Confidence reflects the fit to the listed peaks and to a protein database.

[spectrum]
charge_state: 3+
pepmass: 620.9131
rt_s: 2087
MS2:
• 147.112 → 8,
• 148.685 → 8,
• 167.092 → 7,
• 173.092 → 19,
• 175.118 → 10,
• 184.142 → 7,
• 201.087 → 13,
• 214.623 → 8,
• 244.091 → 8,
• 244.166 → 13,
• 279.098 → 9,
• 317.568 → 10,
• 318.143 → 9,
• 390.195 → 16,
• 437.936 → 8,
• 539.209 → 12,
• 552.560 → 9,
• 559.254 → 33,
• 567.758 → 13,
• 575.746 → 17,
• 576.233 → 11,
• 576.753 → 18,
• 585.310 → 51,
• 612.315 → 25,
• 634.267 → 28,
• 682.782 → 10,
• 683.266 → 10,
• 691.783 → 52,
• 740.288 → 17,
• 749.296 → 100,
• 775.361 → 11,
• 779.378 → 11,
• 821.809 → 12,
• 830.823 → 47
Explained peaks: y1 at 175.12, y6 at 585.31, y7 at 779.38, y7 2+ at 390.20, y10 2+ at 576.75, y11 2+ at 634.27, y12 2+ at 691.78, y13 2+ at 749.30, y14 2+ at 830.82, b2 at 201.09, y10-H2O 2+ at 567.76, y12-H2O 2+ at 682.78, y12-NH3 2+ at 683.27, y13-H2O 2+ at 740.29, y14-H2O 2+ at 821.81, a2 at 173.09, internal-YD at 279.10
Proposed peptide: EAYDDDEEDH[+57.0215]PGGAQR
Confidence in the match: strong, 85%
Alternatives: something else, very weak, 15%
Modifications: carbamidomethylation on H10 | Chemical formula: C74H105N23O34 | Mass error: -1.1 ppm | Matched intensity: 68% | Cleavages seen: 8 of 15 | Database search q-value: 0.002 | Protein match: Chaperone protein dnaJ 2 (ATJ2, P42825)

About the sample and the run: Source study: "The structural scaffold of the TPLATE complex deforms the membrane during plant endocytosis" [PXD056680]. The sample under study is from Arabidopsis thaliana. The proteins underwent trypsin digestion.